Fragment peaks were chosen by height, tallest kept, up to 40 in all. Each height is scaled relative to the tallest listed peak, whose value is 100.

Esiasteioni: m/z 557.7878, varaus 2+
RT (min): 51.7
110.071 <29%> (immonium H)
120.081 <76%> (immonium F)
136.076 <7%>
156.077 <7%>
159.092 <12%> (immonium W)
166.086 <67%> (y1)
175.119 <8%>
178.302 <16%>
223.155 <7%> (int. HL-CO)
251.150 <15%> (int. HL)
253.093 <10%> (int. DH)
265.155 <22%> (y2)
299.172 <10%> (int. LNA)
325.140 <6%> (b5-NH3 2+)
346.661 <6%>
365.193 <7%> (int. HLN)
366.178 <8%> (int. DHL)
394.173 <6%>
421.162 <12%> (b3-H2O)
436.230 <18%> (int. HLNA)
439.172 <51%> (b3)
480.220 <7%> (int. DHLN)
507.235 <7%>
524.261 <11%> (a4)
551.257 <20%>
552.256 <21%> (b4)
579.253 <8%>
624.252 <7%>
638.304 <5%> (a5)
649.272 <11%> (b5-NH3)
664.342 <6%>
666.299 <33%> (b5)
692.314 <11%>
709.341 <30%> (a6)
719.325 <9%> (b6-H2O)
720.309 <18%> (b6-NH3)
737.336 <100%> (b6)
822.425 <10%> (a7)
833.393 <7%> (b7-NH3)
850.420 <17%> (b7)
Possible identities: {"WDHLNAIVF": 0.99}
Modified residues: none | Elemental formula: C54H75N13O13 | Theoretical neutral mass: 1113.5607 Da | Matched intensity: 85% | From protein: Dystonin (O3P69_016548, A0AAW0SHI8) | Taxon: Scylla paramamosain | Cleavage: one end was not made by the enzyme

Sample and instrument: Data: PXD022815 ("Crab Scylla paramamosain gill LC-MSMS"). The sample analysed here came from Scylla paramamosain. Proteins were digested with trypsin. Spectra were recorded on Orbitrap Fusion Lumos using HCD fragmentation.